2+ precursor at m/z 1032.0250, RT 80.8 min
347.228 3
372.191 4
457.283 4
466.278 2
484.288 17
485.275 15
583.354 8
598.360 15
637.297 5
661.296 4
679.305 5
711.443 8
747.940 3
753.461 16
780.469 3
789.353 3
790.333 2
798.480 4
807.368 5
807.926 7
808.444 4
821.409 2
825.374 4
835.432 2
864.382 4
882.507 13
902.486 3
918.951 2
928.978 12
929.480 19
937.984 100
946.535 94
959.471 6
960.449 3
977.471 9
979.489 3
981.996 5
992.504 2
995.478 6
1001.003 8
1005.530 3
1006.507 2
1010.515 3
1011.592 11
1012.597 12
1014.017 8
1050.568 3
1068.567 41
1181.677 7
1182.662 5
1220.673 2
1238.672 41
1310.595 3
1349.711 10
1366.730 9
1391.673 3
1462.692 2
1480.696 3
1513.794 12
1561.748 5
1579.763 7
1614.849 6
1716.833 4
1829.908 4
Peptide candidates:
* TSPYTFQGLGEEGLVHLSK: almost certain, 99%
PTMs: none
Elemental formula: C93H143N23O30
Monoisotopic mass: 2062.0371 Da
Intensity explained: 60%
Cleavages seen: 12 of 18
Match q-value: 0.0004
Residues whose order the peaks leave open: T1-S2, P3-Y4, G8-L9, G10-E11, G13-L14, S18-K19
Fragment annotation: 937.984 [y17++]; 1068.567 [y10]; 1238.672 [y12]; 929.480 [y17-NH3++]; 484.288 [y4]; 753.461 [y7]; 882.507 [y8]; 928.978 [y17-H2O++]; 1513.794 [y14]; 1349.711 [y13-NH3]; 977.471 [b9-H2O]; 1366.730 [y13]; 583.354 [y5]; 807.926 [y15++]; 1579.763 [b15]; 995.478 [b9]; 1614.849 [y15]; 637.297 [int(PYTFQ)]; 679.305 [b6-H2O]; 807.368 [b7-H2O]; 1561.748 [b15-H2O]; 1829.908 [b17]; 1716.833 [b16]; 864.382 [b8-H2O]; 825.374 [b7]; 1310.595 [b12]; 347.228 [y3]; 1480.696 [b14]; 1220.673 [y12-H2O]; 466.278 [y4-H2O]; 1462.692 [b14-H2O]

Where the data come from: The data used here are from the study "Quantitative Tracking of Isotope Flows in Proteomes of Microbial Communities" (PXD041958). Recorded for this sample: organism: acid mine drainage microbial community; material: biofilm; time: time point 0; setting: laboratory bioreactor, 40 °C, aerobic. Digestion: trypsin. Spectra were acquired by CID fragmentation; the instrument was LTQ Orbitrap Velos.